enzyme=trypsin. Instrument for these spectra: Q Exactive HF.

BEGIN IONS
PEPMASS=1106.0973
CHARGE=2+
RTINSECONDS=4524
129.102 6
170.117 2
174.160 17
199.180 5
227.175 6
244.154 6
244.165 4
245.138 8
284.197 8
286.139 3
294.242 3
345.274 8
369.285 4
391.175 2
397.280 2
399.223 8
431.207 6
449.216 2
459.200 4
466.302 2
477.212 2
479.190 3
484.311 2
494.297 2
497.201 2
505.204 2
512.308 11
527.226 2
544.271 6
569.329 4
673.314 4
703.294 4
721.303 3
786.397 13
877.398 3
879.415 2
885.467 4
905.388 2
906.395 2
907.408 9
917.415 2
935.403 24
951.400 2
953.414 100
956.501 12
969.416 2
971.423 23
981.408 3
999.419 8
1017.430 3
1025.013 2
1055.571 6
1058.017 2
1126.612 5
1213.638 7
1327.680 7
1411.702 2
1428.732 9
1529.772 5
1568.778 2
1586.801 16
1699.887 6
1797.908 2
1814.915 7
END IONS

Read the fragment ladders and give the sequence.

The uncharged mass of the precursor at m/z 1106.0973 (2+) is 2210.180 Da.

y series, C-terminal residue first, counted from water plus a proton (19.018):
y2 244.165: +225.147 = a gap consistent with K + P
y ion 544.271: +300.106 = a gap consistent with H + Y, or N + W
y ion 673.314: +129.043 = E
y ion 786.397: +113.083 = L/I
y ion 885.467: +99.070 = V
y ion 956.501: +71.034 = A
y ion 1055.571: +99.070 = V
y ion 1126.612: +71.041 = A
y ion 1213.638: +87.026 = S
y ion 1327.680: +114.042 = N
y ion 1428.732: +101.052 = T
y ion 1529.772: +101.040 = T
y ion 1586.801: +57.029 = G
y ion 1699.887: +113.086 = L/I
y ion 1814.915: +115.028 = D
From the end of the y ladder to the whole peptide (MH+): 396.27 = a gap that this step does not resolve

Beginning at a proton (1.007), read the b ions from the N-terminus:
b2 227.175: +226.168 = possibly L/I + L/I
b3 284.197: +57.022 = G
b4 397.280: +113.083 = L/I
b5 512.308: +115.028 = D

Putting the steps together: <gap 226.168>GLDLGTTNSAVAVLE<gap 300.106><gap 225.147>. This is not a full sequence. Leu and Ile weigh the same, so both are written L.

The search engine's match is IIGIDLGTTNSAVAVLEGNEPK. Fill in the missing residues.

The gap of 226.168 is II, calculated 226.168.
The gap of 300.106 is GNE, calculated 300.107.
The gap of 225.147 is PK, calculated 225.148.
Total: 2210.179 Da calculated, 2210.180 Da from the precursor.

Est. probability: 0.99
Peak annotations:
mz,ion
244.165,y2
544.271,y5
673.314,y6
786.397,y7
885.467,y8
956.501,y9
1055.571,y10
1126.612,y11
1213.638,y12
1327.680,y13
1428.732,y14
1529.772,y15
1586.801,y16
1699.887,y17
1814.915,y18
227.175,b2
284.197,b3
397.280,b4
512.308,b5
129.102,y1-18
1411.702,y14-17
1568.778,y16-18
494.297,b5-18
199.180,a2
369.285,a4
484.311,a5
286.139,GID internal
399.223,IGID internal